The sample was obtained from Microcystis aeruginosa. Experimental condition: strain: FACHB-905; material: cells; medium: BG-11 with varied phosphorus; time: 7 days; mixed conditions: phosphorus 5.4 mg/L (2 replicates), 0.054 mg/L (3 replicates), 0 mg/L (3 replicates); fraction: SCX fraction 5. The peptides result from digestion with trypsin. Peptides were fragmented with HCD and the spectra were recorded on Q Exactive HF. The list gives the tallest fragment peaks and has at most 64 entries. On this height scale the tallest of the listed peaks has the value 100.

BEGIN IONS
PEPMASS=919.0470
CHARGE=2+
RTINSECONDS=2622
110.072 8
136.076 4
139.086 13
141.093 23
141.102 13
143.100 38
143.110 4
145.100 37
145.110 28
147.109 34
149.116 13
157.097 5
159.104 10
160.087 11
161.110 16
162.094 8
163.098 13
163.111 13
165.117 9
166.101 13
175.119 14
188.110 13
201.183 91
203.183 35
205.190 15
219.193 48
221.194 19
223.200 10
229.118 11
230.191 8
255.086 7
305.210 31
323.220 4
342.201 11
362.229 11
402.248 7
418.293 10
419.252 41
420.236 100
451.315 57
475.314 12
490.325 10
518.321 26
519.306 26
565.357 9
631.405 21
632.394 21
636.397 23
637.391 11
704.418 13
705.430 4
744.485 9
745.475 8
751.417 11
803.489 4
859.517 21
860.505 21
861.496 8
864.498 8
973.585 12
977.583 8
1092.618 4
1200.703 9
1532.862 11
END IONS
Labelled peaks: 305.210 -> intact tag, 342.201 -> internal LID, 420.236 -> b1, 451.315 -> y1, 519.306 -> b2, 565.357 -> y2, 632.394 -> b3, 636.397 -> y3, 745.475 -> b4, 751.417 -> y4, 860.505 -> b5, 864.498 -> y5, 973.585 -> b6, 977.583 -> y6, 1092.618 -> y7
Best match: [iTRAQ8plex]-N[Deamidated]VLIDLLDANK[iTRAQ8plex]
Chance of being right: 0.85
Next best: [iTRAQ8plex]-NVLIDLLDANK[iTRAQ8plex] selected as M+1 (0.10)
PTMs: an iTRAQ 8-plex tag on the N-terminus, deamidation on N1 and an iTRAQ 8-plex tag on K11; Chemical formula: C68[13C]14H141N19[15N]2O25; Theoretical neutral mass: 1836.0818 Da; Error: -1.3 ppm; Matched intensity: 30%; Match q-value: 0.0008; Protein match: Glucose-1-phosphate adenylyltransferase (glgC, B0JJI5); Organism: Microcystis aeruginosa; Neutral mass: 1836.079 Da; Order taken from the database: none